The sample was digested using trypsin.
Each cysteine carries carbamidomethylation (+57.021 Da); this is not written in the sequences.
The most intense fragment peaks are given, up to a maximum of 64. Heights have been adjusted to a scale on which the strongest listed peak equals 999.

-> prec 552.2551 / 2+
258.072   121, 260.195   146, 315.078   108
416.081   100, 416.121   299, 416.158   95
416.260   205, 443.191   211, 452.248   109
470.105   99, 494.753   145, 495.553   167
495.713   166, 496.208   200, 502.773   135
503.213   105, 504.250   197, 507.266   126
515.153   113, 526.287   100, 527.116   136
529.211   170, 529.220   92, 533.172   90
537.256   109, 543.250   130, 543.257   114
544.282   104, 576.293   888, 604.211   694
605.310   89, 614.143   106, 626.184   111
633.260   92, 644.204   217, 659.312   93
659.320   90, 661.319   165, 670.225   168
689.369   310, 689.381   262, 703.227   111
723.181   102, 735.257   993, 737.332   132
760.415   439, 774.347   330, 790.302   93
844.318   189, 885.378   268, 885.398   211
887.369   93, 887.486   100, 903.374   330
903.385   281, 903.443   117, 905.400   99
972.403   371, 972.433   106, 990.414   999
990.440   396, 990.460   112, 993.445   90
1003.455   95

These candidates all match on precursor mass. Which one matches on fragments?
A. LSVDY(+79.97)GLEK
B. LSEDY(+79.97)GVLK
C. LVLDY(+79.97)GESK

Candidate B.

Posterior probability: 99%
What each peak is:
260.195,y2+
443.191,y7-H2O++
495.713,y8++
515.153,DY(+79.97)GV internal
543.250,precursor-H2O++
659.320,y5+
670.225,b5-H2O+
774.347,y6+
844.318,b7+
885.378,y7-H2O+
903.385,y7+
972.403,y8-H2O+
990.414,y8+